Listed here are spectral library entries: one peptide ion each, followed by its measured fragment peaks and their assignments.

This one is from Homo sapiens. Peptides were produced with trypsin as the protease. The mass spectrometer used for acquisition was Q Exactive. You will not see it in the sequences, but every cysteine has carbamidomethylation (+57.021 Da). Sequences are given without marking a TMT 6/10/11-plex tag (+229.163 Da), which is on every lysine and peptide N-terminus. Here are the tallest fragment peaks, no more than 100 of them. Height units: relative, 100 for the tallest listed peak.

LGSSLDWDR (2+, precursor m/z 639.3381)
110.072:2
112.087:8 immonium R-NH3
115.087:3
116.071:8
132.081:3
157.109:2 y1-H2O
158.056:4
158.092:13 y1-NH3
159.092:38 immonium W
170.061:2
173.129:1 int(SL-CO)
173.150:3
175.119:92 y1
175.157:1
176.160:4
186.153:6
187.087:1
188.160:6
201.123:1 int(SL)
212.103:1
214.082:3
230.114:1
230.170:73 cleaved tag
255.109:2
273.120:13 y2-NH3
284.104:2
285.087:4
290.146:7 y2
299.172:1
300.131:1
302.114:8 int(DW)
315.260:19 a1
316.151:3 int(SLD)
317.183:1
327.109:1
327.166:2
329.239:1
343.255:17 b1
345.177:1 int(GSSL)
376.276:3
397.199:3
400.276:11 b2
403.183:2 int(SSLD)
414.177:1
417.140:3 int(DWD)
424.161:1
434.202:1
442.173:9
458.217:2 y3-H2O
459.199:8 y3-NH3
459.313:6 a3
469.297:2 b3-H2O
476.225:99 y3
486.210:1
487.308:13 b3
544.329:1
546.345:10 a4
556.214:2
556.330:7 b4-H2O
574.226:6 y4-NH3
574.340:26 b4
591.252:6 y4
624.333:1
630.333:4 p-H2O^2+
645.321:1
647.336:1
659.429:10 a5
669.414:3 b5-H2O
687.425:13 b5
704.334:3 y5
704.449:3
714.473:2
730.467:5
784.440:4 b6-H2O
788.446:1
791.368:5 y6
802.452:100 b6
878.402:3 y7
900.385:1
917.414:2 y8-H2O
935.422:32 y8
948.441:1
960.536:3 a7
974.498:4
988.529:3 b7
1005.550:1
1030.503:1
1031.567:1
1048.507:16
1074.535:1
1084.507:2
1087.516:2
1090.526:2
1092.533:1
1102.524:8
1103.550:17 b8
1119.543:17
1120.541:39
1122.553:42
1122.671:1
Estimated probability: 99%

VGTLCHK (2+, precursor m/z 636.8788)
103.564:4
109.401:5
109.448:5
110.071:33 immonium H
113.789:5
114.923:4
119.080:4
131.798:4
132.136:7
145.805:5
147.528:6
156.117:6
166.600:5
183.145:6
188.159:7
211.111:6
218.181:6
230.170:100 cleaved tag
248.180:65
249.604:6
262.972:6
271.897:7
285.713:6
301.242:7 a1
376.275:22 y1
484.676:7
487.307:14 b3
502.303:11
513.335:10 y2
572.397:10 a4
600.391:14 b4
673.365:9 y3
692.378:6
760.422:13 b5
944.520:10 y6
1050.757:8
1095.002:7
1115.609:12
1117.630:22
Estimated probability: 98%

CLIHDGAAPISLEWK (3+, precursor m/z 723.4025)
110.071:32 immonium H
120.081:5
125.066:1
136.076:12
141.102:2 int(AP-CO)
157.089:1
159.092:4 immonium W
169.097:2 int(AP)
173.049:1
173.129:6 int(IS-CO)
175.119:3
176.160:2
178.248:2
183.149:23 int(PI-CO)
185.090:1
188.160:2
201.123:5 int(IS)
207.113:4
211.144:7 int(PI)
215.139:1
223.108:4
230.170:27 cleaved tag
235.108:2
244.093:2 int(DGA)
246.156:4
248.181:18
253.093:8 int(HD)
256.144:2
280.165:8 int(PIS-H2O)
284.139:2
292.104:2
298.176:10 int(PIS)
310.114:6 int(HDG)
315.259:2
335.147:1
338.110:3
343.254:3
353.157:3
362.206:2 a1
363.220:6
365.255:2
375.198:4
376.276:30 y1
376.717:1
381.152:5 int(HDGA)
385.731:3
390.201:17 b1
398.184:1
424.194:1
429.266:1
434.229:2
449.245:1
452.189:2
454.237:2 b6-H2O^2+
462.742:2
472.297:4
475.290:8 a2
475.758:7
498.262:2
503.285:41 b2
520.281:2
525.274:2 b8-H2O^2+
540.302:2 int(PISLE)
545.329:1 y2-NH3
561.352:2
562.355:40 y2
582.805:2 b9^2+
587.324:20
588.375:8 a3
615.367:3
616.369:65 b3
673.386:5 y3-H2O
673.857:2 b11-H2O^2+
684.377:8
691.398:23 y3
725.433:3 a4
753.428:24 b4
796.470:5
804.482:13 y4
819.445:3
847.440:6
868.455:61 b5
873.503:3 y5-H2O
890.491:3
891.513:32 y5
892.424:3
918.478:6
925.477:100 b6
942.501:2
968.518:25 a7
978.504:4 b7-H2O
996.514:58 b7
1004.597:7 y6
1039.558:2 a8
1067.550:30 b8
1101.651:15 y7
1139.603:4
1172.691:2 y8
1254.648:2
1537.779:3
Estimated probability: 99%

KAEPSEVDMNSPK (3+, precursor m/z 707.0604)
102.055:4 immonium E
104.053:8 immonium M
110.071:3
132.142:3
156.122:4
157.061:3
157.097:7 int(PS-CO)
167.081:4 int(PS-H2O)
171.077:5
173.150:7
174.088:3 int(NS-CO)
175.156:3
176.160:7
178.249:17
183.113:3
185.092:6 int(PS)
186.153:7
188.160:7
201.123:3
202.082:3 int(NS)
215.102:2 int(VD)
217.082:4 int(SE)
218.151:3
219.080:6
229.167:2
230.170:100 cleaved tag
237.087:2
244.165:3
246.091:3 int(MN)
247.197:6
280.220:14
294.218:12 b1^2+
296.124:7 int(EPS-H2O)
298.176:3
301.186:3
313.243:4
314.135:7 int(EPS)
315.203:4
318.213:10
365.520:2
376.276:50 y1
379.758:3
386.259:3
402.309:2
413.204:2 int(PSEV)
429.302:6
432.313:8
451.032:2
473.329:89 y2
476.793:2
500.339:3
503.348:4
527.820:3
528.230:5 int(PSEVD)
541.816:6 b6-H2O^2+
542.354:3 y3-H2O
559.432:7 a1
560.360:23 y3
586.356:5
587.428:27 b1
601.386:4
604.396:4
621.874:3
629.382:10
630.470:31 a2
632.390:11
640.351:2
648.865:5 b8-H2O^2+
657.373:8 y4-NH3
658.466:22 b2
674.402:14 y4
685.371:2
723.388:3 b9^2+
727.435:2
742.436:2
759.514:59 a3
785.467:2
787.508:83 b3
788.418:3 y5-NH3
805.443:8 y5
816.481:3
884.561:20 b4
903.444:3 y6-NH3
914.516:3
917.524:6
920.472:9 y6
942.509:3
943.598:30 a5
945.516:4
953.583:12 b5-H2O
971.593:32 b5
1019.534:2 y7
1042.562:3
1072.640:46 a6
1100.636:58 b6
1156.604:5
1159.611:9
1199.702:8 b7
1314.730:62 b8
1811.582:2
Estimated probability: 99%